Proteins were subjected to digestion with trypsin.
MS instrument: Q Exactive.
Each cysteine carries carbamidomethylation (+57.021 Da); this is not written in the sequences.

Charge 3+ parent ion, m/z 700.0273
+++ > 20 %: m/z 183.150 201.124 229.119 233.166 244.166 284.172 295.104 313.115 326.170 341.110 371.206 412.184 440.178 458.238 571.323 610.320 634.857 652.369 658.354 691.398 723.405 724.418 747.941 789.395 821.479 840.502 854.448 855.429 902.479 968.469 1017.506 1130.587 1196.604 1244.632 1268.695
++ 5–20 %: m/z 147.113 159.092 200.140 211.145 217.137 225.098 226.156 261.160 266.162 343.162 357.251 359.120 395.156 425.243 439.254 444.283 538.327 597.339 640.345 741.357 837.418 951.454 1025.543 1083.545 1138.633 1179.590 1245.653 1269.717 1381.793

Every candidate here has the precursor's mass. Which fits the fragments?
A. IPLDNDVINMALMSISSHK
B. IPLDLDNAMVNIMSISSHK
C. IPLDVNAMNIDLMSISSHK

Final answer: C, IPLDVNAMNIDLMSISSHK. Matched b and y ion counts: 11 for A, 11 for B and 18 for C.

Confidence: confident, 98%
Peak labels: y1 = 147.113 | a2 = 183.150 | SI internal = 201.124 | b2 = 211.145 | SH internal = 225.098 | LD internal = 229.119 | y2-18 = 266.162 | y2 = 284.172 | PLD internal = 326.170 | NID internal = 343.162 | y3 = 371.206 | PLDV internal = 425.243 | b4 = 439.254 | y4 = 458.238 | b5 = 538.327 | y5 = 571.323 | PLDVNA internal = 610.320 | y6-18 = 640.345 | b6 = 652.369 | y6 = 658.354 | b7 = 723.405 | y7 = 789.395 | b8-17 = 837.418 | b8 = 854.448 | y8 = 902.479 | b9-17 = 951.454 | y9 = 1017.506 | y10 = 1130.587 | b11 = 1196.604 | y11 = 1244.632